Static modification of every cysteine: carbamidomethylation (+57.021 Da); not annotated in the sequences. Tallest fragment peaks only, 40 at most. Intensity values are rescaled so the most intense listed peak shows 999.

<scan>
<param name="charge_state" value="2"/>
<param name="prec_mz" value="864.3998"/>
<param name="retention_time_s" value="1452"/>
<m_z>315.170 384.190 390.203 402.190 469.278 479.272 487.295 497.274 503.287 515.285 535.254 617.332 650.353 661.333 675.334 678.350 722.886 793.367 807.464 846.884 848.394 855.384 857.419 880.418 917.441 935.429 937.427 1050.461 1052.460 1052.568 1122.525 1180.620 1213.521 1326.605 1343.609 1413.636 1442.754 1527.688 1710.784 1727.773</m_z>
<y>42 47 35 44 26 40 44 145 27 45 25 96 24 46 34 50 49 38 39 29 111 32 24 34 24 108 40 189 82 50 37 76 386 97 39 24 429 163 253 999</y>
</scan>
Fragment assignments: {"390.20": "y3", "503.29": "y4", "617.33": "y5", "848.39": "y7", "935.43": "y8", "1050.46": "y9", "1213.52": "y10", "1326.61": "y11", "1413.64": "y12", "1527.69": "y13", "315.17": "b3", "515.29": "b5", "678.35": "b6", "793.37": "b7", "880.42": "b8", "384.19": "b4-H2O", "497.27": "b5-H2O", "661.33": "b6-NH3", "650.35": "a6", "855.38": "p-H2O 2+"}
Putative peptide: SLNSLYDSCANLDQK, probability 0.99
Modifications: only the fixed ones; Chemical formula: C71H114N20O28S; Calculated monoisotopic mass: 1726.7832 Da; Mass error: +1.1 ppm; Matched intensity: 42%; Backbone bonds with an ion: 10 of 14; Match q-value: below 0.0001; Residues the ladder does not order: S1-L2, C9-A10, D13-K15

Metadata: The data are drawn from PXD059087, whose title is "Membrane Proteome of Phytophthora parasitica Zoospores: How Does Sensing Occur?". Sample origin: Phytophthora nicotianae. Sample details: material: zoospore flagella membrane fraction; time: zoospore stage; medium: V8 liquid medium, then 2% water agar for 7 days, zoospores released in water; extract: membrane-enriched (Mem-PER), SDS-PAGE gel band in-gel tryptic digest. The proteins underwent trypsin digestion. Instrument for these spectra: timsTOF Pro.